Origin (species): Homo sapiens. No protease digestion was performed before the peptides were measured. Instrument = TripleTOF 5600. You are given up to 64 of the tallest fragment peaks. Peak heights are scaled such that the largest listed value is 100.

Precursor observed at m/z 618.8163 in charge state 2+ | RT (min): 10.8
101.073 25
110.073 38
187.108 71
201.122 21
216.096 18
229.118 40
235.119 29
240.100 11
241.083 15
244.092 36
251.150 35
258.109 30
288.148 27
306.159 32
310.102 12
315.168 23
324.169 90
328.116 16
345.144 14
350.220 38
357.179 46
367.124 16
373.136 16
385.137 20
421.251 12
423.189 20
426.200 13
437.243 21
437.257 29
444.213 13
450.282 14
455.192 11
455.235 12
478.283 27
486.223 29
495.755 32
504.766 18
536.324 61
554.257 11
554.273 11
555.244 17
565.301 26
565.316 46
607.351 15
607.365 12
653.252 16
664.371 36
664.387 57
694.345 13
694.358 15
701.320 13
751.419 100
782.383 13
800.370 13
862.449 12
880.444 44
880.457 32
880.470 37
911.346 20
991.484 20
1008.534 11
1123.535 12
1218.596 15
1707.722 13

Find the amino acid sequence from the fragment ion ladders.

A neutral mass of 1235.618 Da follows from the precursor at m/z 618.8163 with charge 2+.

y ladder, read from the C-terminal end, beginning with water plus a proton (19.018):
y2 187.108: +168.090 = maybe A + P; order not shown
y3 324.169: +137.061 = H
y4 437.257: +113.088 = L/I
y5 536.324: +99.067 = V
y6 607.351: +71.027 = A
y7 664.371: +57.020 = G
y8 751.419: +87.048 = S
y9 880.457: +129.038 = E
y10 1008.534: +128.077 = Q
Gap between the last y ion and the whole peptide (MH+): 228.09 = maybe D + L/I, or E + V, or M + P, or N + N; order not shown

Reading from the N-terminal end, the b series starts at a proton (1.007):
b2 229.118: +228.111 = maybe D + L/I, or E + V, or M + P; order not shown
b3 357.179: +128.061 = Q
b4 486.223: +129.044 = E
b ion 701.320: +215.097 = maybe N + T, or Q + S; order not shown
b ion 800.370: +99.050 = V

So far the sequence reads {228.111}QESGAVLH{168.090}, with masses in place of the unread parts. L stands for leucine or isoleucine, which have the same mass.

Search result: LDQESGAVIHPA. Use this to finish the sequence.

- LD: calculated 228.111, observed 228.111
- PA: calculated 168.090, observed 168.090
Its calculated mass is 1235.615 Da, and the precursor gives 1235.618.

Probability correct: 99%
Peak identities:
| m/z | ion |
|---|---|
| 751.419 | y8 |
| 324.169 | y3 |
| 187.108 | y2 |
| 536.324 | y5 |
| 357.179 | b3 |
| 229.118 | b2 |
| 110.073 | immonium H |
| 350.220 | int(VIH) |
| 664.371 | y7 |
| 244.092 | int(DQ) |
| 251.150 | int(IH) |
| 495.755 | y10-H2O^2 |
| 880.457 | y9 |
| 306.159 | y3-H2O |
| 258.109 | int(QE) |
| 235.119 | int(HP) |
| 437.257 | y4 |
| 486.223 | b4 |
| 101.073 | immonium Q |
| 315.168 | int(SGAV) |
| 201.122 | a2 |
| 991.484 | y10-NH3 |
| 504.766 | y10^2 |
| 555.244 | b5-H2O |
| 373.136 | int(DQE) |
| 607.351 | y6 |
| 345.144 | int(QES) |
| 782.383 | b8-H2O |
| 701.320 | b7 |
| 800.370 | b8 |
| 1123.535 | y11 |
| 862.449 | y9-H2O |
| 1008.534 | y10 |
| 240.100 | int(QE-H2O) |